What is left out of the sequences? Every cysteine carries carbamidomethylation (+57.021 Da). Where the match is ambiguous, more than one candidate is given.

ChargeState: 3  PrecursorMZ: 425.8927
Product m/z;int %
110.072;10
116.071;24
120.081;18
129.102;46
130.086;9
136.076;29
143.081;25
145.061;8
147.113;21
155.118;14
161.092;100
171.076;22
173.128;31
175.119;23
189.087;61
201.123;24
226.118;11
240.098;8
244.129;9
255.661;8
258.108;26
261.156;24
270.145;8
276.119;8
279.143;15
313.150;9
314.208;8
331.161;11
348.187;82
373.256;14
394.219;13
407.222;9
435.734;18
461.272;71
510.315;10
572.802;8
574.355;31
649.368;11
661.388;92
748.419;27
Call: YK(gg)AGMTHVVR
How sure: 65%
Other contenders: n/a
Precursor neutral mass: 1274.656 Da
Peaks accounted for: imm H = 110.07 | imm Y = 136.08 | y1 = 175.12 | y4^2 = 255.66 | y3 = 373.26 | y8^2 = 435.73 | y4 = 510.32

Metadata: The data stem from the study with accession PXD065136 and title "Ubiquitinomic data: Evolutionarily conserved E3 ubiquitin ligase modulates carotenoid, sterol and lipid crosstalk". The sample originates from Phaffia rhodozyma. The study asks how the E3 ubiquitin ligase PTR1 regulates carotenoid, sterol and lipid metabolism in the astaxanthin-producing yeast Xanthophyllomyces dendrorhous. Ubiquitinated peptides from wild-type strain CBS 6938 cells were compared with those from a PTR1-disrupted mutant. Recorded for this sample: strain: CBS 6938; genotype: wild type; material: cells; time: 12 h culture; extract: K-ε-GG ubiquitin remnant peptide enrichment. The enzyme used for digestion was trypsin. Instrument: Q Exactive HF-X; fragmentation: HCD.